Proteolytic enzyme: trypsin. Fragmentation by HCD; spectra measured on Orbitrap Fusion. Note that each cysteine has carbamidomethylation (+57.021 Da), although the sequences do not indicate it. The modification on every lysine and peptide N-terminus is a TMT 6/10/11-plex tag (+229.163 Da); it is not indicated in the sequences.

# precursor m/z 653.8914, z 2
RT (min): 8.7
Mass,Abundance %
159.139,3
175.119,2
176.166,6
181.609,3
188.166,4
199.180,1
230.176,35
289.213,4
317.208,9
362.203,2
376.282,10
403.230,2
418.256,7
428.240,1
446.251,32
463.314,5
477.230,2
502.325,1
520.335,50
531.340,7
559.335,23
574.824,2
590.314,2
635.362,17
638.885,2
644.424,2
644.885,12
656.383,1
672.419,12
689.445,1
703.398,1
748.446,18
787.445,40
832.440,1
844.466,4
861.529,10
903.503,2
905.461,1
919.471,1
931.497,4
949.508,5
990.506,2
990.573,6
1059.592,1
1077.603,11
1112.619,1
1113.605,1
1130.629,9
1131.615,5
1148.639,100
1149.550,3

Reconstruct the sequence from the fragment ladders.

The 2+ precursor ion, m/z 653.8914, has neutral mass 1305.768 Da.

We read the y series from the C-terminus, starting from water plus a proton (19.018):
y1 376.282: +357.264 = K(+229.16)
y2 463.314: +87.032 = S
y3 520.335: +57.021 = G
y4 635.362: +115.027 = D
y5 748.446: +113.084 = L/I
y6 861.529: +113.083 = L/I
y7 990.573: +129.044 = E
Beyond the last y ion, up to the whole peptide (MH+): 316.20 = S with the terminal +229.16

b series, N-terminal end first, starting from the mass of a proton (1.007):
b1 317.208: +316.201 = S with the terminal +229.16
b2 446.251: +129.043 = E
b3 559.335: +113.084 = L/I
b4 672.419: +113.084 = L/I
b5 787.445: +115.026 = D
b6 844.466: +57.021 = G
b7 931.497: +87.031 = S
What remains between the final b ion and the whole peptide (MH+, less water)? 357.27 = K(+229.16)

The peptide in the match is SEIIDGSK, at 1305.755 Da by calculation. The ladders do not distinguish L from I.

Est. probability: 0.99
Identified fragments:
y1 +K	376.282
y2 +S	463.314
y3 +G	520.335
y4 +D	635.362
y5 +I	748.446
y6 +I	861.529
y7 +E	990.573
b1 +S	317.208
b2 +E	446.251
b3 +I	559.335
b4 +I	672.419
b5 +D	787.445
b6 +G	844.466
b7 +S	931.497
y3-H2O	502.325
b2-H2O	428.240
a1	289.213
a2	418.256
a3	531.340
a4	644.424
a7	903.503
precursor-H2O(2+)	644.885